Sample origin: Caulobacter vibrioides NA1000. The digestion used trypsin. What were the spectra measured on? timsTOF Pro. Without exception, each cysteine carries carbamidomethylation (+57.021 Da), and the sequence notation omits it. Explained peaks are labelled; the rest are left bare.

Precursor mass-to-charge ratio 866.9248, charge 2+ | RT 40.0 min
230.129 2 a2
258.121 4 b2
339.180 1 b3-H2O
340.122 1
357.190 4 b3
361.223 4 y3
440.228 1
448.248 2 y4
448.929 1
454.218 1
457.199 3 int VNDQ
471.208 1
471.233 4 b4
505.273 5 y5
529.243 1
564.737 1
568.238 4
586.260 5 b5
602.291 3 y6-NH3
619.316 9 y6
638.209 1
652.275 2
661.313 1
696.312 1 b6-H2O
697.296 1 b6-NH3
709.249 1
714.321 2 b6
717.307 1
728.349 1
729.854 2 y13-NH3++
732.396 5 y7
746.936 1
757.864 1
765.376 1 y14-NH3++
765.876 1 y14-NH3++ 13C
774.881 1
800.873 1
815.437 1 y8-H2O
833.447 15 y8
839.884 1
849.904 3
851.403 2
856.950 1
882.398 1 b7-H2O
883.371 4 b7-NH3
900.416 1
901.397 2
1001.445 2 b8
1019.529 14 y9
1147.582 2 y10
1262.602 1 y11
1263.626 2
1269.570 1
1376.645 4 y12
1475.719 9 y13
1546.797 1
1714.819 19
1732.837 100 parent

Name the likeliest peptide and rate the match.
WAVNDQWTLNGSVSR, 0.99

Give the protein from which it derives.
Long-chain fatty acid transport protein (CCNA_02179, A0A0H3CA13), residues 285 to 299.

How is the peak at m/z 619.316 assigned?
m/z 619.316, ion y6, the last 6 residues (NGSVSR), charge 1+.

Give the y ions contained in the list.
y3, y4, y5, y6, y7, y8, y9, y10, y11, y12 and y13.